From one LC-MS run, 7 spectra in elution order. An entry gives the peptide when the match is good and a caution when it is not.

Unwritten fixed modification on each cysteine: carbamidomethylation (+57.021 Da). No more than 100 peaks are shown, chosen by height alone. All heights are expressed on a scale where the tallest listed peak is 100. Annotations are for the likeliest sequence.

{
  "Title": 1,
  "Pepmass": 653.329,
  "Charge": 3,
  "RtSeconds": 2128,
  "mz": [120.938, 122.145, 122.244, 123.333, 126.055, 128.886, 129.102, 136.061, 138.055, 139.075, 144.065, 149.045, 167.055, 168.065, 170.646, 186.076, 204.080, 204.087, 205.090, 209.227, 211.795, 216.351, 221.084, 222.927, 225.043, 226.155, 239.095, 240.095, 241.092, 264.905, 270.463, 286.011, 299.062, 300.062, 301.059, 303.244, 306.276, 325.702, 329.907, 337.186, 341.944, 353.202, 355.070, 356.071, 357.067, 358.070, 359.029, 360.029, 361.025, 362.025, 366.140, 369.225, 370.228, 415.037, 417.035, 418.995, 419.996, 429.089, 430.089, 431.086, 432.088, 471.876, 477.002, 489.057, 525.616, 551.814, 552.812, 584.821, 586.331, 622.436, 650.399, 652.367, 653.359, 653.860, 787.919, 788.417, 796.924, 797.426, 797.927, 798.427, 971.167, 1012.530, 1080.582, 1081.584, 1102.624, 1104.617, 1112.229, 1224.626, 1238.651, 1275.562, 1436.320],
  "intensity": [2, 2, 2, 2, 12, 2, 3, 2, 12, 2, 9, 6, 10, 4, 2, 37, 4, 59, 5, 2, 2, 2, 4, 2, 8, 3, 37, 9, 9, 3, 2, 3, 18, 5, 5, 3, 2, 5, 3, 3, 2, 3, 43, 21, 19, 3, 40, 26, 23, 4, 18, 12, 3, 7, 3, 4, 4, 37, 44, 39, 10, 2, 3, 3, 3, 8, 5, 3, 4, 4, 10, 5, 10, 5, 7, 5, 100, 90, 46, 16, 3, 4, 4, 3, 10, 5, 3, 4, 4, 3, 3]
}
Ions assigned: nothing assigned
Call: none found

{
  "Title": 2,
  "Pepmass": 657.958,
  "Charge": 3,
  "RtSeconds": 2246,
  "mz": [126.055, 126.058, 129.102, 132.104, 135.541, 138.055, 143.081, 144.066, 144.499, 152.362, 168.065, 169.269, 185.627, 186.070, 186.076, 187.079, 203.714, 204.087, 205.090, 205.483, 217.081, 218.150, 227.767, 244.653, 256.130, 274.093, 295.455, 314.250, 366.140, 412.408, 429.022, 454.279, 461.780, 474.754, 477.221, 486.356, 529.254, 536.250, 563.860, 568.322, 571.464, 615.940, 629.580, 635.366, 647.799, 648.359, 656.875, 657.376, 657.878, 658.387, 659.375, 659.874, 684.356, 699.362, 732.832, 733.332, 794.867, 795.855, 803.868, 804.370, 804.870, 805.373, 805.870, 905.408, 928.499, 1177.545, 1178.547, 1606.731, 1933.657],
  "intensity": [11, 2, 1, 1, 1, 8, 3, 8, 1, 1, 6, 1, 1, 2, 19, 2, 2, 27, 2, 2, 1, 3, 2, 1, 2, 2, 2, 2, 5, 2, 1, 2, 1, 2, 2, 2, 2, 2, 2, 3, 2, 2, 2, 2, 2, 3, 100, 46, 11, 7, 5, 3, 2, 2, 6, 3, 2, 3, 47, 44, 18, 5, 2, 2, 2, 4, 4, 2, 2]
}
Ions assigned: 129.10 y1-H2O, 138.06 HexNAc fragment, 143.08 b2, 144.07 HexNAc fragment, 168.07 HexNAc-2H2O, 186.08 HexNAc-H2O, 187.08 HexNAc-H2O isotope, 204.09 HexNAc, 205.09 HexNAc isotope, 217.08 internal SE, 218.15 y2, 366.14 HexHexNAc, 454.28 y4, 536.25 Y0 3+, 568.32 y5, 699.36 y6, 732.83 y13 2+, 733.33 y13 2+ isotope, 803.87 Y0 2+, 804.37 Y0 2+ isotope, 804.87 Y0 2+ 2nd isotope, 805.37 Y0 2+ 3rd isotope, 905.41 Y1 2+, 1177.55 y10, 1178.55 y10 isotope, 1606.73 Y0
Call: AAASESNNYMNHVAK and O-linked sugar of composition HexNAc1Hex1 (+365.132 Da), position not fixed by the fragments (90%)

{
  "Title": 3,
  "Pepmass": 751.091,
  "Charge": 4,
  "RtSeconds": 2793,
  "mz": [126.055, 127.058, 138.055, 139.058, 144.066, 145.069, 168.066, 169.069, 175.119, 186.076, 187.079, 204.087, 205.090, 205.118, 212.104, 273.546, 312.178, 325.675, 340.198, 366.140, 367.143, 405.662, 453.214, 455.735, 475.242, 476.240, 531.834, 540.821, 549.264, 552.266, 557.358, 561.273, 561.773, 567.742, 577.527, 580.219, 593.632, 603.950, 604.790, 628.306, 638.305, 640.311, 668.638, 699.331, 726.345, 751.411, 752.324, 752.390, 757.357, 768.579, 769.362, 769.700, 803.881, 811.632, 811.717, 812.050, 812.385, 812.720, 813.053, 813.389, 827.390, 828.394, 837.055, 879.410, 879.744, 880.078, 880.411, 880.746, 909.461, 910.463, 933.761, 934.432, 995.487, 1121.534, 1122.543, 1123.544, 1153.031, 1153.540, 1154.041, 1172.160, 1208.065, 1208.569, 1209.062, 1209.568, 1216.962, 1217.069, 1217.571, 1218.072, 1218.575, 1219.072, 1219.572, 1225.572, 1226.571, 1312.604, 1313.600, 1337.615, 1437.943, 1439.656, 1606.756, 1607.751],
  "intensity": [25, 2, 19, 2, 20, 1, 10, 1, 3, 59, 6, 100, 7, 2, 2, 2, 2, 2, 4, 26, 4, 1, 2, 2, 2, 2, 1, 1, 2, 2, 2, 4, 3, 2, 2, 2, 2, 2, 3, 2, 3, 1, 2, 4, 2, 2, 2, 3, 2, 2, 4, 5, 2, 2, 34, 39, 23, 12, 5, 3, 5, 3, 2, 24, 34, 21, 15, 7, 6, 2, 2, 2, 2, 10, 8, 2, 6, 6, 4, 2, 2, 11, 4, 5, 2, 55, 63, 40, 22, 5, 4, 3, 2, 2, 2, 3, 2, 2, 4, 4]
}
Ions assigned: 138.06 HexNAc fragment, 139.06 HexNAc fragment isotope, 144.07 HexNAc fragment, 145.07 HexNAc fragment isotope, 168.07 HexNAc-2H2O, 169.07 HexNAc-2H2O isotope, 175.12 y1, 186.08 HexNAc-H2O, 187.08 HexNAc-H2O isotope, 204.09 HexNAc, 205.09 HexNAc isotope, 212.10 internal PN, 312.18 y2, 340.20 internal PNK, 366.14 HexHexNAc, 367.14 HexHexNAc isotope, 475.24 y3, 552.27 y9-H2O 2+, 561.27 y9 2+, 561.77 y9 2+ isotope, 604.79 y10 2+, 638.31 y4, 699.33 internal PNKEET, 726.35 b7, 803.88 y14 2+, 811.72 Y0 3+, 812.05 Y0 3+ isotope, 812.39 Y0 3+ 2nd isotope, 812.72 Y0 3+ 3rd isotope, 827.39 b8, 828.39 b8 isotope, 879.41 Y1 3+, 879.74 Y1 3+ isotope, 880.08 Y1 3+ 2nd isotope, 880.41 Y1 3+ 3rd isotope, 909.46 y7, 910.46 y7 isotope, 995.49 b10, 1121.53 y9, 1122.54 y9 isotope, 1123.54 y9 2nd isotope, 1208.57 y10, 1209.57 y10 isotope, 1217.07 Y0 2+, 1217.57 Y0 2+ isotope, 1218.07 Y0 2+ 2nd isotope, 1218.58 Y0 2+ 3rd isotope, 1225.57 b12, 1226.57 b12 isotope, 1312.60 b13, 1313.60 b13 isotope, 1337.62 y11, 1606.76 y14, 1607.75 y14 isotope
Call: GAPNKEETPATESPDTGLYYHR plus O-linked sugar of composition HexNAc2Hex1 (+568.212 Da), site not determined (90%)

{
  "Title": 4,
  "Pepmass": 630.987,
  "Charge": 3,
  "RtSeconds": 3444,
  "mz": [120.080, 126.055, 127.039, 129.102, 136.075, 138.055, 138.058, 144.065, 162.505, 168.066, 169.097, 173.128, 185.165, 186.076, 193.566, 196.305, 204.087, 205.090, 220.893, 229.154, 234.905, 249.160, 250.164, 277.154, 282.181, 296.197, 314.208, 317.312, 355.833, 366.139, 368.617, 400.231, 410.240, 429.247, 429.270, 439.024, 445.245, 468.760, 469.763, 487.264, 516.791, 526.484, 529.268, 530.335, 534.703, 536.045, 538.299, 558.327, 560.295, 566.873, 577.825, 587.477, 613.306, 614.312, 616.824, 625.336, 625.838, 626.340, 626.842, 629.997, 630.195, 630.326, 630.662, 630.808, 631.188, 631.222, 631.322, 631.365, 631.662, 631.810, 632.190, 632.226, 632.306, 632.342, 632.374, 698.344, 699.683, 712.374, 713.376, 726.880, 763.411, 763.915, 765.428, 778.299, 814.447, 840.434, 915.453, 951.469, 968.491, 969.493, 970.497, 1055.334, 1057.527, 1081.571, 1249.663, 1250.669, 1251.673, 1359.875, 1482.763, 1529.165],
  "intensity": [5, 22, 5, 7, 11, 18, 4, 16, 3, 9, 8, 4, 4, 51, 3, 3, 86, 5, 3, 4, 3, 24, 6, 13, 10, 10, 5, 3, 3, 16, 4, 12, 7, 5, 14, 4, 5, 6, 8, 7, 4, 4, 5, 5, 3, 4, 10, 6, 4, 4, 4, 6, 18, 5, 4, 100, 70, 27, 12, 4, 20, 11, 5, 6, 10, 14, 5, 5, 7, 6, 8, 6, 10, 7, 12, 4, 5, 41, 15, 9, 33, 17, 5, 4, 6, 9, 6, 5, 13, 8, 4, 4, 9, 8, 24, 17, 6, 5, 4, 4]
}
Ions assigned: 136.08 imm Y, 138.06 HexNAc fragment, 144.07 HexNAc fragment, 168.07 HexNAc-2H2O, 169.10 internal PA, 186.08 HexNAc-H2O, 204.09 HexNAc, 205.09 HexNAc isotope, 249.16 a2, 250.16 a2 isotope, 277.15 b2, 282.18 internal LPA, 366.14 HexHexNAc, 400.23 y4, 410.24 internal PALQ, 445.25 b4, 487.26 y5, 530.34 a5, 538.30 internal PALQQ, 558.33 b5, 616.82 y12-NH3 2+, 625.34 y12 2+, 625.84 y12 2+ isotope, 626.34 y12 2+ 2nd isotope, 626.84 y12 2+ 3rd isotope, 712.37 y7, 713.38 y7 isotope, 763.41 Y0 2+, 763.92 Y0 2+ isotope, 814.45 b7, 840.43 y8, 951.47 y9-NH3, 968.49 y9, 969.49 y9 isotope, 970.50 y9 2nd isotope, 1081.57 y10, 1249.66 y12, 1250.67 y12 isotope, 1251.67 y12 2nd isotope
Call: YLPALQQPQS(O-HexNAc1Hex1)PARG (90%)
Cleavages seen: 7 of 13
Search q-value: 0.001
From protein: Xylosyl- and glucuronyltransferase LARGE2 (LARGE2, Q8N3Y3)
Residues the ladder does not order: Y1-L2, P3-A4, P8-Q9, P11-G14

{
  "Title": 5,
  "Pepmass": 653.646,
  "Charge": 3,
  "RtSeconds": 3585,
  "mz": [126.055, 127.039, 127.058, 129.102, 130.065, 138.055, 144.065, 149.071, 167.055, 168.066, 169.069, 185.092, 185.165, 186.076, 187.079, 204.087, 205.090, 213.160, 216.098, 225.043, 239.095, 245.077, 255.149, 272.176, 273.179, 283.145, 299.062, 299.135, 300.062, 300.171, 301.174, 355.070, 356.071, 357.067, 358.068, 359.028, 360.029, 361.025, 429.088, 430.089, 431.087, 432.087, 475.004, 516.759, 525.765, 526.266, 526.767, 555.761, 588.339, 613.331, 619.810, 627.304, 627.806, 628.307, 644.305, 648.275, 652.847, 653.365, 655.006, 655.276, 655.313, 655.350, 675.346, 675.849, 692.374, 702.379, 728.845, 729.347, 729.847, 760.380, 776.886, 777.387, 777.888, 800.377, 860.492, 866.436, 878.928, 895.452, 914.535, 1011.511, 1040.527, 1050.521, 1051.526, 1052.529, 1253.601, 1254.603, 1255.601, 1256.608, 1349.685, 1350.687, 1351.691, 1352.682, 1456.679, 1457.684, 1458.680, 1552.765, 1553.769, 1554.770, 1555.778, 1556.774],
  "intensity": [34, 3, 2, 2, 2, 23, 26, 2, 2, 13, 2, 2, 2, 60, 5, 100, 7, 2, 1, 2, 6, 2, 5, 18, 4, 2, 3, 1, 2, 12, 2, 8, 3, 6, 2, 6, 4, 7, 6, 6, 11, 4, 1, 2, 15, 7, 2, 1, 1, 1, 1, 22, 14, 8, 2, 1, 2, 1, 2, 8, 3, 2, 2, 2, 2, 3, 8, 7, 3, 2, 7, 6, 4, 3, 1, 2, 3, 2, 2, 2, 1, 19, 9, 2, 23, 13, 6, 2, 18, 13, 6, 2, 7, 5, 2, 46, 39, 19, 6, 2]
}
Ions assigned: nothing assigned
Call: unknown

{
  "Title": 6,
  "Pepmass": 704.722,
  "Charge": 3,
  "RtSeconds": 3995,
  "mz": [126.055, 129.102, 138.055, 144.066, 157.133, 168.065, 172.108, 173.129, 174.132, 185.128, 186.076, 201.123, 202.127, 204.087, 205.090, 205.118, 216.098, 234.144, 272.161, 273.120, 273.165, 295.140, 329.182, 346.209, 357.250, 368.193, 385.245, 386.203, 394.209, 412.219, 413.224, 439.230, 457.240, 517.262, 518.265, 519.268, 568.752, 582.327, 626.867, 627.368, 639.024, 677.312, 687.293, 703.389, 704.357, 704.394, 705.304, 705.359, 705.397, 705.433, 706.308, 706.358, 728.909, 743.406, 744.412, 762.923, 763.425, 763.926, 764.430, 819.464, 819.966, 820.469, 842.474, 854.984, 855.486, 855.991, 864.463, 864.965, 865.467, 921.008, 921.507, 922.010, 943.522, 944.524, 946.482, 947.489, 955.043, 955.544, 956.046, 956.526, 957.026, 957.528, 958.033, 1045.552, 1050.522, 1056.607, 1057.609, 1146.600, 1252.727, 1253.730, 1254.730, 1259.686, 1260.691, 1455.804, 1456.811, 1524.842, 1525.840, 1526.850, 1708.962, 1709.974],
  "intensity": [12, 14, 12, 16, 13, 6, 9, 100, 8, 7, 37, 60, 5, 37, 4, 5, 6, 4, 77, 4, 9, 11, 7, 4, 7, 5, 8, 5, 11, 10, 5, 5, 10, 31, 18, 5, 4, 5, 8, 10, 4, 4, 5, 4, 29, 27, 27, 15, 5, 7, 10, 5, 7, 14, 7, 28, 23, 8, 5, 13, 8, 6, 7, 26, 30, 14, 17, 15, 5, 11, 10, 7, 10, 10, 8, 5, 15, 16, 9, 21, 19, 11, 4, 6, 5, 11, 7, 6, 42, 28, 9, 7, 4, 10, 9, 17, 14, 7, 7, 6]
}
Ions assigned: 129.10 y1-H2O, 138.06 HexNAc fragment, 144.07 HexNAc fragment, 157.13 internal IA-CO, 168.07 HexNAc-2H2O, 173.13 a2, 174.13 a2 isotope, 185.13 internal IA, 186.08 HexNAc-H2O, 201.12 b2, 202.13 b2 isotope, 204.09 HexNAc, 205.09 HexNAc isotope, 216.10 internal SQ, 234.14 y2, 272.16 b3, 273.12 internal GSQ, 273.17 b3 isotope, 329.18 internal AIGS, 357.25 a4, 385.25 b4, 386.20 internal IGSQ, 412.22 internal SQPV, 413.22 internal SQPV isotope, 439.23 internal THIS, 626.87 y12 2+, 627.37 y12 2+ isotope, 743.41 y7, 744.41 y7 isotope, 762.92 y15 2+, 763.43 y15 2+ isotope, 763.93 y15 2+ 2nd isotope, 764.43 y15 2+ 3rd isotope, 819.46 y16 2+, 819.97 y16 2+ isotope, 820.47 y16 2+ 2nd isotope, 842.47 y8, 854.98 y17 2+, 855.49 y17 2+ isotope, 855.99 y17 2+ 2nd isotope, 943.52 y9, 944.52 y9 isotope, 955.04 Y0 2+, 955.54 Y0 2+ isotope, 956.05 Y0 2+ 2nd isotope, 1056.61 y10, 1057.61 y10 isotope, 1252.73 y12, 1253.73 y12 isotope, 1254.73 y12 2nd isotope, 1524.84 y15, 1525.84 y15 isotope, 1526.85 y15 2nd isotope, 1708.96 y17, 1709.97 y17 isotope
Call: SIAIGSQPVLTVGTTHISK + O-linked sugar of composition HexNAc1 (+203.079 Da) (site open) (90%)

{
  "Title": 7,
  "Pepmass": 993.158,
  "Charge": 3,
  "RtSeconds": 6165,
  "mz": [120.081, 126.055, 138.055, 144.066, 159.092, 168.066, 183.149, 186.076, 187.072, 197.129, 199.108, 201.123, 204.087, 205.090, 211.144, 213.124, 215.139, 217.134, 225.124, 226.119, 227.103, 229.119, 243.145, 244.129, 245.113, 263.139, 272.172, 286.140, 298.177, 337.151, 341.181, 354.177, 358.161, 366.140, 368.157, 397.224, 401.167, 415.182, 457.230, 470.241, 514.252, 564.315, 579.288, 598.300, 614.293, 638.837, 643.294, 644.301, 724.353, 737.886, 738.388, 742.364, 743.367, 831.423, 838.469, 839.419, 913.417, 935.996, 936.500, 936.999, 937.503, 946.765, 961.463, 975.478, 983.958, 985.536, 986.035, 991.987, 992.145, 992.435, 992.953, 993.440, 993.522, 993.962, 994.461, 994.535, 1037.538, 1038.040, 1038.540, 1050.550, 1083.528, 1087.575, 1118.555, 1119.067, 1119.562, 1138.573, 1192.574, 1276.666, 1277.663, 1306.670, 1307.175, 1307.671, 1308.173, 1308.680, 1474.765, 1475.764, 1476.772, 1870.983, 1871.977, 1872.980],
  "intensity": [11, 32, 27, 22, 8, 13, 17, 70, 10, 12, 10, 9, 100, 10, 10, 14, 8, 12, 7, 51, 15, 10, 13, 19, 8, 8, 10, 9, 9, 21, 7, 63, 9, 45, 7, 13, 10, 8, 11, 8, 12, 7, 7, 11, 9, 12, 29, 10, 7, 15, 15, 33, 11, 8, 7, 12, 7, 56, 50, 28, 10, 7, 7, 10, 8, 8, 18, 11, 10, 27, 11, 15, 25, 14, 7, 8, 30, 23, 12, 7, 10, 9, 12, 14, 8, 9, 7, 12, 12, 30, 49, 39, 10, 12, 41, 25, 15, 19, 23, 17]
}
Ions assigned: 138.06 HexNAc fragment, 144.07 HexNAc fragment, 159.09 imm W, 168.07 HexNAc-2H2O, 183.15 internal PL-CO, 186.08 HexNAc-H2O, 187.07 b2, 197.13 internal VP, 199.11 internal PT, 201.12 internal EV-CO, 204.09 HexNAc, 205.09 HexNAc isotope, 211.14 internal PL, 229.12 internal EV, 272.17 y2, 286.14 b3, 358.16 internal DLE, 366.14 HexHexNAc, 397.22 internal PLW, 401.17 b4, 415.18 internal TPSE, 457.23 internal EVDL, 514.25 b5, 638.84 y11 2+, 643.29 b6, 644.30 b6 isotope, 724.35 b7-H2O, 737.89 y13 2+, 738.39 y13 2+ isotope, 742.36 b7, 743.37 b7 isotope, 839.42 b8, 936.00 y16 2+, 936.50 y16 2+ isotope, 937.00 y16 2+ 2nd isotope, 937.50 y16 2+ 3rd isotope, 985.54 y17 2+, 986.04 y17 2+ isotope, 1138.57 b10, 1276.67 y11, 1277.66 y11 isotope, 1306.67 Y0 2+, 1307.18 Y0 2+ isotope, 1307.67 Y0 2+ 2nd isotope, 1308.17 Y0 2+ 3rd isotope, 1474.77 y13, 1475.76 y13 isotope, 1476.77 y13 2nd isotope, 1870.98 y16, 1871.98 y16 isotope, 1872.98 y16 2nd isotope
Call: GEVDLEVPLWPTPSENDIVHLPR with O-linked sugar of composition HexNAc1Hex1 (+365.132 Da); the site is not settled (90%)

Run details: The sample was obtained from Homo sapiens. Sample details: run type: fraction series; strain: N/TERT-1 keratinocytes; material: cells; medium: Keratinocyte Serum-free Medium; extract: Jacalin LWAC O-GalNAc glycopeptide enrichment after neuraminidase; fraction: high pH fraction 4. Cleavage enzyme: trypsin. Mass spectrometer: Orbitrap Fusion Lumos.